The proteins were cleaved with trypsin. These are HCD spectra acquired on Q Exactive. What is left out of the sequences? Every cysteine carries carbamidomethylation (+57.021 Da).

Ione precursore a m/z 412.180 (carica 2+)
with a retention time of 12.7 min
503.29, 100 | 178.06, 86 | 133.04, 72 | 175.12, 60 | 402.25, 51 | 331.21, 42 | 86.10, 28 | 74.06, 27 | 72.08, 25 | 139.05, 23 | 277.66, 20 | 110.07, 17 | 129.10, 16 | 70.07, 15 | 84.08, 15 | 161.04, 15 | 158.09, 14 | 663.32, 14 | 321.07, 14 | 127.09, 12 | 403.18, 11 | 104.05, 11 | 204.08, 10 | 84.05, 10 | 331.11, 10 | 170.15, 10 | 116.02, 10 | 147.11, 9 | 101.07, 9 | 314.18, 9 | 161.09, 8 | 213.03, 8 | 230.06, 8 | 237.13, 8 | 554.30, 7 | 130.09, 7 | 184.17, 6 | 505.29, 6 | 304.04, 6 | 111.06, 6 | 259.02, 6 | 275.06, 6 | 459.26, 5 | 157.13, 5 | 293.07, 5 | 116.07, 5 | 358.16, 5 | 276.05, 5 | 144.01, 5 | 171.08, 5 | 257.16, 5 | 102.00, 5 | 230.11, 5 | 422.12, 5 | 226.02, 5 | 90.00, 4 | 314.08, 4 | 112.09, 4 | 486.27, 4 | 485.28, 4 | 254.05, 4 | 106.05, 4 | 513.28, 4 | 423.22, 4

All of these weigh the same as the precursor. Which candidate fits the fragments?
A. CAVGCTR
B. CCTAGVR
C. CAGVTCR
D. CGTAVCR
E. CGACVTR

It is B, CCTAGVR. Matched b and y ions stand at 2 for A, 7 for B, 2 for C, 2 for D and 2 for E.

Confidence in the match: 99%
Matched peaks:
mz,ion
503.29,y5
133.04,a1
175.12,y1
402.25,y4
331.21,y3
74.06,immonium T
72.08,immonium V
158.09,y1-NH3
663.32,y6
321.07,b2
403.18,precursor-H2O++
314.18,y3-NH3
293.07,a2
257.16,y2-NH3
230.11,internal-TAG
422.12,b3
112.09,immonium R-NH3
486.27,y5-NH3
485.28,y5-H2O